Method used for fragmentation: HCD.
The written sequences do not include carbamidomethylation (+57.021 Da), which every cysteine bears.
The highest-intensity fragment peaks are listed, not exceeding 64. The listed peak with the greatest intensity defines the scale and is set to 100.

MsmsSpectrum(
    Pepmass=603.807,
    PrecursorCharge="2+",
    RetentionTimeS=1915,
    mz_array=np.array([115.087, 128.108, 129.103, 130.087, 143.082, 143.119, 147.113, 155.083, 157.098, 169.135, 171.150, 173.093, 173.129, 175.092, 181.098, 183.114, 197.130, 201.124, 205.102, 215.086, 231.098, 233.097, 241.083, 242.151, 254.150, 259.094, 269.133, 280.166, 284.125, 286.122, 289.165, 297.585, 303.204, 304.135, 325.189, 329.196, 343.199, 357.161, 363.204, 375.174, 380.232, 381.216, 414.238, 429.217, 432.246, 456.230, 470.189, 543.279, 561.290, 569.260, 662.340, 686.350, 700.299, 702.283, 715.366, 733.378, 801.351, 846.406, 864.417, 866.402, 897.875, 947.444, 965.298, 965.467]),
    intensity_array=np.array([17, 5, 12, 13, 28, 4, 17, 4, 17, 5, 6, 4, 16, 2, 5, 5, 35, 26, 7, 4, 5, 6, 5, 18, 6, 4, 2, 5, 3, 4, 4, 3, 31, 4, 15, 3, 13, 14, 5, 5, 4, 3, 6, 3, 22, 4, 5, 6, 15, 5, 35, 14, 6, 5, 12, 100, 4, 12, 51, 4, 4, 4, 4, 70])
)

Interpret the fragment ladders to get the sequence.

The precursor at m/z 603.807, charge 2+, has a neutral mass of 1205.599 Da.

From a start of water plus a proton (19.018), the y ions read from the C-terminal end:
y1 147.113: +128.095 = K
y 303.204: +156.091 = possibly R, or G + V (order not shown)
y 432.246: +129.042 = E
y 561.290: +129.044 = E
y 662.340: +101.050 = T
y 733.378: +71.038 = A
y 864.417: +131.039 = M
y 965.467: +101.050 = T
What remains between the final y ion and the whole peptide (MH+)? 241.14 = possibly L/I + Q (order not shown)

From a start of one proton (1.007), the b ions read from the N-terminal end:
b2 143.082: +142.075 = perhaps A + A
b3 242.151: +99.069 = V
b4 343.199: +101.048 = T

The steps fix [gap 142.075]VTMATEE[gap 156.091]K, where a mass stands for residues that they leave open.

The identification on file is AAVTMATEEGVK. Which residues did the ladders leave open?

AA weighs 142.074, for the gap of 142.075.
GV weighs 156.090, for the gap of 156.091.
Whole peptide: calculated 1205.596 Da, measured 1205.599.

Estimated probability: 0.99
Matched peaks: [(115.087, "a2+"), (129.103, "y1-H2O+"), (130.087, "y1-NH3+"), (143.082, "b2+"), (147.113, "y1+"), (155.083, "internal AT-H2O"), (157.098, "internal GV"), (173.093, "internal AT"), (173.129, "internal VT-CO"), (183.114, "internal VT-H2O"), (201.124, "internal VT"), (205.102, "internal TM-CO"), (215.086, "internal TM-H2O"), (231.098, "internal TE"), (233.097, "internal TM"), (241.083, "internal EE-H2O"), (242.151, "b3+"), (259.094, "internal EE"), (286.122, "internal TMA-H2O"), (303.204, "y3+"), (304.135, "internal TMA"), (325.189, "b4-H2O+"), (343.199, "b4+"), (414.238, "y4-H2O+"), (432.246, "y4+"), (456.230, "b5-H2O+"), (543.279, "y5-H2O+"), (561.290, "y5+"), (662.340, "y6+"), (715.366, "y7-H2O+"), (733.378, "y7+"), (846.406, "y8-H2O+"), (864.417, "y8+"), (965.467, "y9+")]